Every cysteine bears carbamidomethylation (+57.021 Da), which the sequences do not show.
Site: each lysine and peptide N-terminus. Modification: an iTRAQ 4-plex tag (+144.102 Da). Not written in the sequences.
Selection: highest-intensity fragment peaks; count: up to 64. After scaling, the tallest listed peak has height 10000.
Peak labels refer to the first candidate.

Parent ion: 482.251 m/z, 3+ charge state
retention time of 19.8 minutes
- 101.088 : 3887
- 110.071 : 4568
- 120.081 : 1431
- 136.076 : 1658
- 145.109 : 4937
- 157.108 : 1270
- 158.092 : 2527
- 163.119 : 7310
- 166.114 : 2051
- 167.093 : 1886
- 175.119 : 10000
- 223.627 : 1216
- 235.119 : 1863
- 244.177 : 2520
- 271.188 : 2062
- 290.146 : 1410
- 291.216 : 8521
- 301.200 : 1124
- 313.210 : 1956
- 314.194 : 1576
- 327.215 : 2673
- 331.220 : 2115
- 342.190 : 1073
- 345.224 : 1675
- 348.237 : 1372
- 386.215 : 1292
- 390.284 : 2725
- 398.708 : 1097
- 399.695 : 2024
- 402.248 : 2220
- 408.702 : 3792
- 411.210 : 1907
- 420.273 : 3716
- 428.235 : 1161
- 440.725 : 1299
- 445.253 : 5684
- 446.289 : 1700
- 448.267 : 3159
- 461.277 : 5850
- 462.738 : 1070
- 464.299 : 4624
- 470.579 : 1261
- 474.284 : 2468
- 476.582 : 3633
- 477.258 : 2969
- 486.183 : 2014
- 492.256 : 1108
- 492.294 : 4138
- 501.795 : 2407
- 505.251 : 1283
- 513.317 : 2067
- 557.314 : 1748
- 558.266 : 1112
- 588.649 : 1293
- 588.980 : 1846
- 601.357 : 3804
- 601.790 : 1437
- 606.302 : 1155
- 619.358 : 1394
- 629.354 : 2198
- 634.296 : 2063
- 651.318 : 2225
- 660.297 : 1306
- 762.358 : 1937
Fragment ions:
  175.12 y1 +R
  331.22 y2 +R
  166.11 y2++
  223.63 y3++ +D
  408.70 y7++
  244.18 b1 +V
  345.22 b2 +T
  492.29 b3 +F
  629.35 b4 +H
  157.11 y1-H2O
  158.09 y1-NH3
  313.21 y2-H2O
  314.19 y2-NH3
  428.24 y3-H2O
  399.70 y7-H2O++
  327.22 b2-H2O
  474.28 b3-H2O
  464.30 a3
  601.36 a4
  476.58 parent-NH3+++
  486.18 internal PTGDD
  110.07 imm H
  120.08 imm F
  145.11 intact tag
First choice: VTFHPTGDDRR
Confidence: high
Mods: only the fixed ones | Elemental formula: C59[13C]3H97N20[15N]O19 | Explained intensity: 43% | Cleavages seen: 7 of 10 | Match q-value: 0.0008 | From protein: Collagen alpha-1(XII) chain (COL12A1, Q99715) | Residues: 1119-1129

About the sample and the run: The origin of the sample is Homo sapiens. Conditions of this sample: material: brain vessel tissue; groups in itraq mix: control and three intracranial aneurysm subgroups (pooled). Enzymatic digestion was performed using trypsin. The spectra come from LTQ Orbitrap, and fragmentation was by HCD.